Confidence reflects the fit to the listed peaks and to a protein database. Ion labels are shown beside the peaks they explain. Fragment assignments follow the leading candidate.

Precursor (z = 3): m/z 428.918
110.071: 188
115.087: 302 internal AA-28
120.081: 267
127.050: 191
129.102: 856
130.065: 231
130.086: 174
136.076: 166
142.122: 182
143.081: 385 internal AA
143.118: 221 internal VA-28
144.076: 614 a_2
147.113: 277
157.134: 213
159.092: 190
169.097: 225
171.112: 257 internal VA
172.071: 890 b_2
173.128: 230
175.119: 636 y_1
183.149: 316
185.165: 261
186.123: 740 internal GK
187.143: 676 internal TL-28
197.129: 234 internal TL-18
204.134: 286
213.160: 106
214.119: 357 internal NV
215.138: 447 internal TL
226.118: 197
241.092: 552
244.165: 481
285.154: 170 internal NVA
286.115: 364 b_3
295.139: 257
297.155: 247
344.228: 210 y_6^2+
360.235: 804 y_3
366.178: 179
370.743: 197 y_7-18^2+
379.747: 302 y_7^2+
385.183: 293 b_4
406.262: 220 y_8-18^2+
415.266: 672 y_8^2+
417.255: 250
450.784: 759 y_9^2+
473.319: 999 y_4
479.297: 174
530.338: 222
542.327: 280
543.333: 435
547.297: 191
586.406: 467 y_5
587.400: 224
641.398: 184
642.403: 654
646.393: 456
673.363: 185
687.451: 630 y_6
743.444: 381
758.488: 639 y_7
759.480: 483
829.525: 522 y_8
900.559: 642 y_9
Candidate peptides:
- [Carbamidomethyl]-GGNVAAATLIGKR, probability 75%
Observed mass: 1283.732 Da

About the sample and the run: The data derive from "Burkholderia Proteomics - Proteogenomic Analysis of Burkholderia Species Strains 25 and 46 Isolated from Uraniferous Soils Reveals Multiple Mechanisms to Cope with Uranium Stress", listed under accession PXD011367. The sample analysed here came from Burkholderia sp. H5.7(2011). The peptides result from digestion with trypsin. Spectrometer: Q Exactive.